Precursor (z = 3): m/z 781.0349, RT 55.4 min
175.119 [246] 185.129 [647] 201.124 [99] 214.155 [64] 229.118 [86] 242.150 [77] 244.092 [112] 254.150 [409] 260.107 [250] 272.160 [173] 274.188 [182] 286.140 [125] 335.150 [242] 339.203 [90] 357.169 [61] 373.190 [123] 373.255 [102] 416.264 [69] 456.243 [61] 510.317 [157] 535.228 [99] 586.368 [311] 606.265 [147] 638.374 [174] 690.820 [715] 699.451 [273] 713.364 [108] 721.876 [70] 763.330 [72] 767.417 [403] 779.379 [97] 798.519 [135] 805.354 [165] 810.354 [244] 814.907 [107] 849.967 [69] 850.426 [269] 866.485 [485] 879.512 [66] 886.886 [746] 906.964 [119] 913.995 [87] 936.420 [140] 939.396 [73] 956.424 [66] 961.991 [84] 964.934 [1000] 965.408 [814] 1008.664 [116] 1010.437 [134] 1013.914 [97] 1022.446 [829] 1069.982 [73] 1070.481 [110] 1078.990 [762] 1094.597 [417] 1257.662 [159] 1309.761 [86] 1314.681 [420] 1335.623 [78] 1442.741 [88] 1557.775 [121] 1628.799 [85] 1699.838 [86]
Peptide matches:
- AILDGVYNDVRDAEGFAAEC(cam)R (very high)
Modifications: carbamidomethylation on C20; Molecular formula: C99H153N29O35S; Calculated mass: 2340.0805 Da; Precursor mass error: +1.0 ppm; Explained intensity: 48%; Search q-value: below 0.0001; Protein match: Citrate lyase beta subunit (citE, Q0REF5); Location: 175-195
Assigned peaks:
964.934	y17++
1022.446	y18++
1078.990	y19++
886.886	y15++
690.820	y12++
185.129	b2+
175.119	y1+
810.354	y7+
335.150	y2+
805.354	y14++
606.265	y5+
936.420	y16++
1010.437	y9+
286.140	int LDG
1070.481	y19-NH3++
535.228	y4+
201.124	int LD-CO
229.118	int LD
939.396	y8+
1069.982	y19-H2O++
956.424	y17-NH3++
Further peaks fit a co-eluting peptide: ASIMQIAADQGYEVVEQHVVR [z=3] - b3+ 272.160, y2+ 274.188, y3+ 373.255, y4+ 510.317, y5+ 638.374, y6+ 767.417, y7+ 866.485, y9+ 1094.597, y10+ 1257.662, y11+ 1314.681, y12+ 1442.741, y13+ 1557.775, y14+ 1628.799, y15+ 1699.838

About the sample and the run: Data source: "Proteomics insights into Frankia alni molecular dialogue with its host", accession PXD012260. Sample source (organism): Frankia alni ACN14a. The sample: strain: ACN14a. Proteins were subjected to digestion with trypsin. The mass spectrometer was Q Exactive.